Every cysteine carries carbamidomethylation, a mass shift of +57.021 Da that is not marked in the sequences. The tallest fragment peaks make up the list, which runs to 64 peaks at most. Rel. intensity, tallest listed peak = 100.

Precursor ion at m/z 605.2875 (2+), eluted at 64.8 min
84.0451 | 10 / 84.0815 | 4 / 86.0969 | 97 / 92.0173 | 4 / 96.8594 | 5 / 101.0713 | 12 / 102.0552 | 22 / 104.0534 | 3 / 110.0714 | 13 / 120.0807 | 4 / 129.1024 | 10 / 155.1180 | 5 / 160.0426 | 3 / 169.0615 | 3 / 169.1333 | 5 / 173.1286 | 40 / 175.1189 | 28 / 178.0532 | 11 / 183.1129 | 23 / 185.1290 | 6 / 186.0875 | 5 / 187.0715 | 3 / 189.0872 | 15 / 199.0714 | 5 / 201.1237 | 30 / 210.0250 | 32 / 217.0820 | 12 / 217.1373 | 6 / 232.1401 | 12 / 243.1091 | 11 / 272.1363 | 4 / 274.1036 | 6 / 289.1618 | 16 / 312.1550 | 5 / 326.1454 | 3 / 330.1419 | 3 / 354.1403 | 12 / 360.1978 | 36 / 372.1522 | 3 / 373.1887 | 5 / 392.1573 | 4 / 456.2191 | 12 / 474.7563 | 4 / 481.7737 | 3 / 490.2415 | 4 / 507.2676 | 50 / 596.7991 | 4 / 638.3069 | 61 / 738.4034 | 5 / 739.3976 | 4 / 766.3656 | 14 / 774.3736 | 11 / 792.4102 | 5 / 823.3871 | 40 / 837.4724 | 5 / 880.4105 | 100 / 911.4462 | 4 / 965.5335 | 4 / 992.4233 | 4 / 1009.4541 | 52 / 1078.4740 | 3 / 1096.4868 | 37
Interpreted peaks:
175.1189 y1 +R
289.1618 y2 +N
360.1978 y3 +A
507.2676 y4 +F
638.3069 y5 +M
766.3656 y6 +Q
823.3871 y7 +G
880.4105 y8 +G
1009.4541 y9 +E
1096.4868 y10 +S
201.1237 b2 +LS
272.1363 y2-NH3
490.2415 y4-NH3
992.4233 y9-NH3
1078.4740 y10-H2O
183.1129 b2-H2O
312.1550 b3-H2O
173.1286 a2
169.0615 int. EG-H2O
186.0875 int. GQ
187.0715 int. EG
189.0872 int. SE-CO
199.0714 int. SE-H2O
217.0820 int. SE
243.1091 int. GGQ
274.1036 int. SEG
372.1522 int. EGGQ
84.0451 Imm-E-H2O
86.0969 Imm-L/I
101.0713 Imm-Q
102.0552 Imm-E
104.0534 Imm-M
120.0807 Imm-F
Best match: LSEGGQMFANR
Probability correct: 0.99
Precursor mass error: -0.3 ppm; Cleavages seen: 10 of 10; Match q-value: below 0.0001; Residues the ladder does not order: none

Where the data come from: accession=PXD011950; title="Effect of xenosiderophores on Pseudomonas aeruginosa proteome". The analysed material came from Pseudomonas aeruginosa PAO1. Sample conditions: strain: PAO1; material: cell lysate; medium: iron-starvation medium. Proteins were subjected to digestion with trypsin. These spectra were measured on Q Exactive.